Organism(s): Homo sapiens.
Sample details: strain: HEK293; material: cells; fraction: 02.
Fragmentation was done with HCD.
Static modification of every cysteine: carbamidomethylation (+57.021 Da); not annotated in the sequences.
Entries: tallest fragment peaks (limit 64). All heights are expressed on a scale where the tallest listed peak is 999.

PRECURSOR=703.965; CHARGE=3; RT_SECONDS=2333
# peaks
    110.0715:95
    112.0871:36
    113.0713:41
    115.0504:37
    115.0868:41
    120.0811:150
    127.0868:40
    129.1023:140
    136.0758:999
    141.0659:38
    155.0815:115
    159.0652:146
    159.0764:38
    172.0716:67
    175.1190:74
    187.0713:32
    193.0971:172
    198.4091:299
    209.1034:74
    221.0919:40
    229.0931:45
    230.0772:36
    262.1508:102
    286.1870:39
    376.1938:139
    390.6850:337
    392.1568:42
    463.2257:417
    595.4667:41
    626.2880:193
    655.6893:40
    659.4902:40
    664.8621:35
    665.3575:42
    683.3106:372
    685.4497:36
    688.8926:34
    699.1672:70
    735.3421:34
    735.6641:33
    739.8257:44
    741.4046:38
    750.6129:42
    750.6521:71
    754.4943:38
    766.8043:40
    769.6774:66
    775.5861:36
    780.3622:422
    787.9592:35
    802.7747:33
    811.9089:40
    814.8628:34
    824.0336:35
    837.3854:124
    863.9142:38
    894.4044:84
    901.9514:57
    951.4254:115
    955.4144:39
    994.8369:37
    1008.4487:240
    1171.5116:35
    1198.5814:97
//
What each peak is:
m/z 175.12: y1 +R
m/z 262.15: y2 +S
m/z 376.19: y4 +GG
m/z 463.23: y5 +S
m/z 626.29: y6 +Y
m/z 683.31: y7 +G
m/z 780.36: y8 +P
m/z 390.69: y8++
m/z 837.39: y9 +G
m/z 894.40: y10 +G
m/z 951.43: y11 +G
m/z 1008.45: y12 +G
m/z 1171.51: y13 +Y
m/z 221.09: b2 +GY
m/z 392.16: b4 +NG
m/z 193.10: a2
m/z 115.05: GG internal
m/z 127.09: GP-CO internal
m/z 155.08: GP internal
m/z 172.07: NG internal
m/z 229.09: GGGG internal
m/z 230.08: ND internal
m/z 112.09: imm. R-NH3
m/z 120.08: imm. F
m/z 136.08: imm. Y
Candidate peptides:
#1 GYNGFGNDGGYGGGGPGYSGGSR (confidence 0.99)
Modified residues: none
Elemental formula: C89H120N28O33
Taxon: Homo sapiens
Neutral mass: 2108.873 Da
Residues whose order the peaks leave open: G1-Y2, N3-G4, F5-G10